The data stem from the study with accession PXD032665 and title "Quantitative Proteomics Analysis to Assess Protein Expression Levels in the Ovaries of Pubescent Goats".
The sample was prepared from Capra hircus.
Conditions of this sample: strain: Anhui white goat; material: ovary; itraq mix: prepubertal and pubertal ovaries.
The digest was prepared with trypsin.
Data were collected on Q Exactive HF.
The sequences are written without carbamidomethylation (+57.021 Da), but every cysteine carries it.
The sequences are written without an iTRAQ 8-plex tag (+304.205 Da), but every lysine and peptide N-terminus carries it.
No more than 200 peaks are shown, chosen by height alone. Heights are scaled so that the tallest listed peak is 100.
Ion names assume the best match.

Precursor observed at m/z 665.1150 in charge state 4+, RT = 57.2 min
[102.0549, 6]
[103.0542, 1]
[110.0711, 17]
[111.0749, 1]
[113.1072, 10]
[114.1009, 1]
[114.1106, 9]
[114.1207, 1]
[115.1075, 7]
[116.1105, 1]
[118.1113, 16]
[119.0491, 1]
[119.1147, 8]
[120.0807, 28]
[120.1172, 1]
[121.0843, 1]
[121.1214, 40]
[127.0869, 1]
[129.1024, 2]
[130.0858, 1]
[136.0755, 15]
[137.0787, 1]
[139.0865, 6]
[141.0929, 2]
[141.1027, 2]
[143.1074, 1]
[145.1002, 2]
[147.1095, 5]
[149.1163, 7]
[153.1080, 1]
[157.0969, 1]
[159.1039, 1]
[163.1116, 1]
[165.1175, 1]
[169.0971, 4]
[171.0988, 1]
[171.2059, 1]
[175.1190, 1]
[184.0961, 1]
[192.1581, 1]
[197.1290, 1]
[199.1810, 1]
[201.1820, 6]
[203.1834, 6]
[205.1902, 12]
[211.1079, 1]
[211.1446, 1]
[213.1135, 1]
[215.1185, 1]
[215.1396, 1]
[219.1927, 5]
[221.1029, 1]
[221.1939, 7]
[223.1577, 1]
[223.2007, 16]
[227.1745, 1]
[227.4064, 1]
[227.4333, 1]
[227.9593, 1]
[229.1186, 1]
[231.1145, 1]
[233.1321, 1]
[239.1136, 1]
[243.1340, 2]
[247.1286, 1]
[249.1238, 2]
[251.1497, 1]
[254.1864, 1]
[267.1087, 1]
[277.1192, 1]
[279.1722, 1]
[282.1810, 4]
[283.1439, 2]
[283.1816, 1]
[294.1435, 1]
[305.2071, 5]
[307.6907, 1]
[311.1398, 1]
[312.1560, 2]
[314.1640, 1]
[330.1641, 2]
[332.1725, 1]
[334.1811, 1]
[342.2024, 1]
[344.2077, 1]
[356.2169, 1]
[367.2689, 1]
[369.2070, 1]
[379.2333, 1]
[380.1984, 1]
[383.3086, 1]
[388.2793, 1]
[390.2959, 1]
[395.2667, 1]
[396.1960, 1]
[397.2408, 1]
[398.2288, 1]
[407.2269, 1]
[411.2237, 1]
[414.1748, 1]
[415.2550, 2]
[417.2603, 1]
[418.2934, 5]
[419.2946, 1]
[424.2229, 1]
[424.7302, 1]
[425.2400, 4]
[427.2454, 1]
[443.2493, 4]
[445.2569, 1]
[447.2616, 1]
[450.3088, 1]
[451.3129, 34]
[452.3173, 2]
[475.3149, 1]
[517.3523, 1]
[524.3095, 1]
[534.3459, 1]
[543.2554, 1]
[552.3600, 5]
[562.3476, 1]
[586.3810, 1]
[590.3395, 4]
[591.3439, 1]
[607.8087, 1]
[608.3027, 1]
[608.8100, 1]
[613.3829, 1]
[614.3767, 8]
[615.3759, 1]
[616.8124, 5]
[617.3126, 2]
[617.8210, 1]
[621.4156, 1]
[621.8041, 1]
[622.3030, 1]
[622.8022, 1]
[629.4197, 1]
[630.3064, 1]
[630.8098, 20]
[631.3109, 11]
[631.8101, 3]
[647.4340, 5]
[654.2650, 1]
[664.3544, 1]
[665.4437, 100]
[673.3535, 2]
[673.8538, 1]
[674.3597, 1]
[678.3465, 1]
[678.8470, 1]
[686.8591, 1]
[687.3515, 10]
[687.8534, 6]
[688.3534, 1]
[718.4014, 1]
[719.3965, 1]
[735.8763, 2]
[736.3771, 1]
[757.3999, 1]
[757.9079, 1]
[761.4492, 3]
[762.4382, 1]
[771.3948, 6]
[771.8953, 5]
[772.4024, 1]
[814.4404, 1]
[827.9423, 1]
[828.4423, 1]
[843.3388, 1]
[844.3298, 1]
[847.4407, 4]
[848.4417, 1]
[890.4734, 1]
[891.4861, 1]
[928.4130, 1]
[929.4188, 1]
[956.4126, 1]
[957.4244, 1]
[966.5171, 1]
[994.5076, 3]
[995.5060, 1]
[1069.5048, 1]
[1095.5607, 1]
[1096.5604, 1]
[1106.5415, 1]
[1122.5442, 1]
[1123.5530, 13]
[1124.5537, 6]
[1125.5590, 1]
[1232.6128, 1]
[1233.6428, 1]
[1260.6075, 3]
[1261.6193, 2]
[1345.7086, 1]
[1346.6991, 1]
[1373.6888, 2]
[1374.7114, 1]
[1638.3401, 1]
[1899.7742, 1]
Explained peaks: 451.3129 is y(1) +K | 614.3767 is y(2) +Y | 307.6907 is y(2)++ | 761.4492 is y(3) +F | 890.4734 is y(4) +E | 418.2934 is b(1) +I | 475.3149 is b(2) +G | 590.3395 is b(3) +D | 718.4014 is b(4) +Q | 847.4407 is b(5) +E | 994.5076 is b(6) +F | 1123.5530 is b(7) +E | 1260.6075 is b(8) +H | 630.8098 is b(8)++ | 1373.6888 is b(9) +L | 687.3515 is b(9)++ | 735.8763 is b(10)++ +P | 771.3948 is b(11)++ +A | 827.9423 is b(12)++ +L | 1106.5415 is b(7)-NH3 | 621.8041 is b(8)-H2O++ | 678.3465 is b(9)-H2O++ | 1095.5607 is b(16)-NH3++ | 390.2959 is a(1) | 562.3476 is a(3) | 966.5171 is a(6) | 1232.6128 is a(8) | 141.1027 is internal PA-CO | 169.0971 is internal PA | 199.1810 is internal LL-CO | 211.1446 is internal LP | 215.1396 is internal LE-CO | 227.1745 is internal LL | 239.1136 is internal EH-CO | 243.1340 is internal LE | 251.1497 is internal HL | 267.1087 is internal EH | 282.1810 is internal LPA | 356.2169 is internal LLE | 414.1748 is internal FEH | 102.0549 is immonium E | 110.0711 is immonium H | 136.0755 is immonium Y | 113.1072 is tag reporter | 114.1106 is tag reporter | 114.1207 is tag reporter | 115.1075 is tag reporter | 116.1105 is tag reporter | 118.1113 is tag reporter | 119.1147 is tag reporter | 120.1172 is tag reporter | 121.1214 is tag reporter | 111.0749 is immonium H M+1 | 137.0787 is immonium Y M+1 | 283.1816 is internal LPA M+1 | 419.2946 is b(1) M+1 | 452.3173 is y(1) M+1 | 591.3439 is b(3) M+1 | 615.3759 is y(2) M+1 | 622.3030 is b(8)-H2O++ M+1 | 622.8022 is b(8)-H2O++ M+2 | 631.3109 is b(8)++ M+1 | 631.8101 is b(8)++ M+2 | 678.8470 is b(9)-H2O++ M+1 | 687.8534 is b(9)++ M+1 | 688.3534 is b(9)++ M+2 | 736.3771 is b(10)++ M+1 | 771.8953 is b(11)++ M+1 | 772.4024 is b(11)++ M+2 | 828.4423 is b(12)++ M+1 | 848.4417 is b(5) M+1 | 995.5060 is b(6) M+1 | 1124.5537 is b(7) M+1 | 1125.5590 is b(7) M+2 | 1261.6193 is b(8) M+1
Match: IGDQEFEHLPALLEFYK
Match confidence: 0.99
Lower-ranked matches: nothing close
Mods: only the fixed ones | Explained intensity: 51% | From protein: Crk-like protein (CRKL, A0A452DSI4) | Residues: 73-89 | Taxon: Capra hircus